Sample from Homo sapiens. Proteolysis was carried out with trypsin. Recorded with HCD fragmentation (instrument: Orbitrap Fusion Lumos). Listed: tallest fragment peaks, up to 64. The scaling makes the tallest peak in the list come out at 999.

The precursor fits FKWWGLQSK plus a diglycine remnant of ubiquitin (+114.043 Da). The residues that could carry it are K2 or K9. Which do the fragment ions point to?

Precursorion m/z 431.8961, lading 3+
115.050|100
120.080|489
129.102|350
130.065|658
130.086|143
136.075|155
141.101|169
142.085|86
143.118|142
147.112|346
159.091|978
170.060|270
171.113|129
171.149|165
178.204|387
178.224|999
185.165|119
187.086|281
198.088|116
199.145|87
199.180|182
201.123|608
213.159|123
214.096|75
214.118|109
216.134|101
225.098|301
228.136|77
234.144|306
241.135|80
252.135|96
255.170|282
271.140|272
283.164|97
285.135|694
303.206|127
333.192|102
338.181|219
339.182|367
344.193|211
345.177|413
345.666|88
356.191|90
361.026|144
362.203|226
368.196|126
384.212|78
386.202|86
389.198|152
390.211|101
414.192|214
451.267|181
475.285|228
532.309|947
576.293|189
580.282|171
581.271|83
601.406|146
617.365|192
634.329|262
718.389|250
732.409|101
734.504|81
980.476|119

The modification is on K2: FK[GG]WWGLQSK. Judged by y1 at 147.112, y2 at 234.144 and y5 at 532.309, the fit is to K2 and not to K9.

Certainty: 99%
Peak labels: Imm-W at 159.091 | y5 at 532.309 | Imm-F at 120.080 | y3-NH3 at 345.177 | y1-H2O at 129.102 | y1 at 147.112 | y2 at 234.144 | y6 at 718.389 | y4 at 475.285 | y3 at 362.203 | y3-H2O at 344.193 | b3 at 576.293 | y1-NH3 at 130.086 | y2-H2O at 216.134 | b2 at 390.211 | int GLQS at 386.202